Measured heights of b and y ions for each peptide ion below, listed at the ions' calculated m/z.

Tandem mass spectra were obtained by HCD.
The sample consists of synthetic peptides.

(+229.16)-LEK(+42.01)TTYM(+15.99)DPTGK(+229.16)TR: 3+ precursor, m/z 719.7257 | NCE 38
mz[444.78]=100 = y6^2
mz[472.30]=6 = b2
mz[642.40]=6 = b3
mz[888.55]=6 = y6
mz[343.25]=4 = b1
mz[345.73]=4 = y4^2
mz[743.45]=4 = b4
mz[844.50]=4 = b5
mz[175.12]=3 = y1
mz[1007.56]=2 = b6
mz[1269.62]=1 = b8

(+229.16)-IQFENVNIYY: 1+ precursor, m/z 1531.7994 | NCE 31
mz[1074.58]=100 = b7
mz[861.47]=85 = b5
mz[960.54]=50 = b6
mz[1187.66]=40 = b8
mz[747.42]=39 = b4
mz[471.31]=32 = b2
mz[618.38]=21 = b3
mz[343.25]=20 = b1
mz[1350.73]=14 = b9

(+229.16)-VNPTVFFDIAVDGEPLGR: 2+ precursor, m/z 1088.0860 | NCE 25
mz[628.34]=100 = y6
mz[443.28]=67 = b2
mz[329.24]=33 = b1
mz[442.28]=33 = y4

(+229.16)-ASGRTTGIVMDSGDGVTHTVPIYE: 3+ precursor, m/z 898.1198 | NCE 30
mz[521.26]=100 = y4
mz[311.12]=50 = y2
mz[659.85]=45 = b11^2
mz[1086.55]=43 = b20^2
mz[917.96]=41 = b17^2
mz[789.39]=39 = b14^2
mz[1037.02]=28 = b19^2
mz[986.49]=25 = b18^2
mz[867.44]=23 = b16^2
mz[536.82]=14 = b9^2
mz[817.90]=12 = b15^2
mz[620.33]=9 = y5
mz[703.37]=7 = b12^2
mz[148.06]=5 = y1

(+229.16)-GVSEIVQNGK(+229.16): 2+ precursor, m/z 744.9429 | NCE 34
mz[602.33]=100 = b4
mz[715.42]=87 = b5
mz[386.26]=74 = b2
mz[675.40]=70 = y4
mz[774.47]=66 = y5
mz[547.34]=60 = y3
mz[433.30]=55 = y2
mz[814.49]=55 = b6
mz[287.19]=45 = b1
mz[473.29]=29 = b3
mz[376.28]=27 = y1
mz[1103.63]=27 = y8
mz[887.55]=25 = y6
mz[942.55]=25 = b7
mz[1056.59]=16 = b8
mz[1016.59]=9 = y7
mz[1113.61]=6 = b9
mz[1202.69]=4 = y9

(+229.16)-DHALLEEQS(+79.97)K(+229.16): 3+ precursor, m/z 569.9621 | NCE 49
mz[482.26]=100 = b2
mz[553.29]=68 = b3
mz[241.63]=66 = b2^2
mz[345.20]=64 = b1
mz[376.28]=35 = y1
mz[277.15]=23 = b3^2
mz[666.38]=14 = b4
mz[333.69]=4 = b4^2
mz[390.23]=2 = b5^2

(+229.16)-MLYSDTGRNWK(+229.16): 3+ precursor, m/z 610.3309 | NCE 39
mz[495.79]=100 = y6^2
mz[376.28]=46 = y1
mz[361.21]=39 = b1
mz[839.42]=35 = b5
mz[474.29]=33 = b2
mz[562.36]=19 = y2
mz[676.40]=17 = y3
mz[637.36]=16 = b3
mz[734.89]=9 = y10^2
mz[724.39]=7 = b4
mz[577.30]=5 = b8^2
mz[678.35]=5 = y9^2
mz[634.32]=4 = b9^2
mz[445.26]=3 = y5^2
mz[596.82]=3 = y8^2
mz[940.46]=2 = b6
mz[990.57]=2 = y6
mz[997.49]=2 = b7
mz[416.75]=1 = y4^2
mz[1192.63]=1 = y8